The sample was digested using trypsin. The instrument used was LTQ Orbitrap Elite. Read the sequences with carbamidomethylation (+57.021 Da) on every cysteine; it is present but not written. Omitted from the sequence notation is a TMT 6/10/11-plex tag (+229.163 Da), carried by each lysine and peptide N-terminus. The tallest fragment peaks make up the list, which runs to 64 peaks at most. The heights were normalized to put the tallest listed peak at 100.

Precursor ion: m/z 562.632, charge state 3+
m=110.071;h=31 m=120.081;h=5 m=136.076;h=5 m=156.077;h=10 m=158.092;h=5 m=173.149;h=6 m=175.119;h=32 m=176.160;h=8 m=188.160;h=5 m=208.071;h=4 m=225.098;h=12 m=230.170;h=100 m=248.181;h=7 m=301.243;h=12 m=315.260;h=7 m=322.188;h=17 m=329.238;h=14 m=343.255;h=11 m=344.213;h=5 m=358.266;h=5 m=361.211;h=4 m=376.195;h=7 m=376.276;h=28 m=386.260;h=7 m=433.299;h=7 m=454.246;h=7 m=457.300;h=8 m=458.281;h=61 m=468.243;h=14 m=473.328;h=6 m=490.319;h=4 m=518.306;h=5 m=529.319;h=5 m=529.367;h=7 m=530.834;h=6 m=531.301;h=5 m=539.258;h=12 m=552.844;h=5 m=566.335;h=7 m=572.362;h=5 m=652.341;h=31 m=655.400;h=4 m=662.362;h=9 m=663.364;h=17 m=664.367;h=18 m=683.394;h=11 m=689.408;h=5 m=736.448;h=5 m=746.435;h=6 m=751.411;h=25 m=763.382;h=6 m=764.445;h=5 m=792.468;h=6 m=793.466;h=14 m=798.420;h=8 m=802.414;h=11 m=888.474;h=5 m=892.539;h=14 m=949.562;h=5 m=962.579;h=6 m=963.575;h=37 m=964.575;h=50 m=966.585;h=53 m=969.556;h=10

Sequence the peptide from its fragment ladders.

Precursor neutral mass is 1684.874 Da (m/z 562.632, charge state 3+).

The y series goes from the C-terminus, and its starting value is water plus a proton (19.018):
y1 175.119: +156.101 = R
y3 376.195: +201.076 = a gap that may be N + S (this step gives no order)
y4 539.258: +163.063 = Y
y5 652.341: +113.083 = L/I
y6 751.411: +99.070 = V
y7 888.474: +137.063 = H
Gap from the last y ion to MH+: 797.41 = a gap of unknown composition

Stepping through the b ions from the N-terminus, beginning from a proton (1.007):
b1 343.255: +342.248 = L/I with the terminal +229.16
b2 458.281: +115.026 = D
b4 683.394: +225.113 = a gap that may be P + Q (this step gives no order)
b5 798.420: +115.026 = a mass that would fit D

Putting the steps together: LD[225.113][115.026]HVLY[201.076]R. This is not a full sequence. L stands for leucine or isoleucine, which have the same mass.

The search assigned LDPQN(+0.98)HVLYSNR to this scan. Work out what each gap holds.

225.113: PQ, 225.111 by calculation
115.026: N(+0.98), 115.027 by calculation
201.076: SN, 201.075 by calculation
The peptide's calculated mass is 1684.874 Da.

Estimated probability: 98%
Interpreted peaks: 110.071 is imm H; 136.076 is imm Y; 158.092 is y1-NH3; 175.119 is y1; 230.170 is cleaved tag; 315.260 is a1; 343.255 is b1; 376.195 is y3; 458.281 is b2; 468.243 is b6++; 539.258 is y4; 652.341 is y5; 655.400 is a4; 683.394 is b4; 751.411 is y6; 798.420 is b5; 888.474 is y7